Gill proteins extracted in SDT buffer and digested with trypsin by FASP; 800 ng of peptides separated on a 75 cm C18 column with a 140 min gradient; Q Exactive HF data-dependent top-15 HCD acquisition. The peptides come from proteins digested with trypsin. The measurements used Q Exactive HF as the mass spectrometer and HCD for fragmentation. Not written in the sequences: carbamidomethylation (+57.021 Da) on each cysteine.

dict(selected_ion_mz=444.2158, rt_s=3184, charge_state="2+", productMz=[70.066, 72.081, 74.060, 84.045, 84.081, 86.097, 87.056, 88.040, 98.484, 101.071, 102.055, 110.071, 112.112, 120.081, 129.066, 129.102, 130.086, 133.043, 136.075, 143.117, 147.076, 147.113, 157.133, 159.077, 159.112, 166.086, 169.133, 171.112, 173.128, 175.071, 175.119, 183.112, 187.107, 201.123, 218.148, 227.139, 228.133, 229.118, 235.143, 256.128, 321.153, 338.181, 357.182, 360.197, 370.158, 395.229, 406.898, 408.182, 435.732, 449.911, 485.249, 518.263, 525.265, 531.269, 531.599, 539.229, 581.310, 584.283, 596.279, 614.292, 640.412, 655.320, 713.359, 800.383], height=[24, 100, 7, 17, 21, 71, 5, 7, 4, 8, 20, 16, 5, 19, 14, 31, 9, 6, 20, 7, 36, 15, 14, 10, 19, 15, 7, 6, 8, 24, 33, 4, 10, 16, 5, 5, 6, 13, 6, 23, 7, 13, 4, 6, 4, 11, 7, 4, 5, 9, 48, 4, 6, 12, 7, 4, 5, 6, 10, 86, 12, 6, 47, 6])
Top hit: SSVEFYR
Posterior probability: 0.99
Next best: none in contention
Theoretical neutral mass: 886.4185 Da
Mass error: -1.6 ppm
Bond coverage: 6 of 6
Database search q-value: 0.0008
Precursor neutral mass: 886.417 Da
Order not shown by the fragments: none
Labelled peaks: 72.081 V immonium | 84.045 E-H2O immonium | 102.055 E immonium | 120.081 F immonium | 136.075 Y immonium | 147.076 a2 | 159.112 internal SV-CO | 175.071 b2 | 175.119 y1 | 187.107 internal SV | 201.123 internal VE-CO | 229.118 internal VE | 256.128 b3-H2O | 321.153 y2-NH3 | 338.181 y2 | 357.182 y5++ | 485.249 y3 | 596.279 y4-H2O | 614.292 y4 | 713.359 y5 | 800.383 y6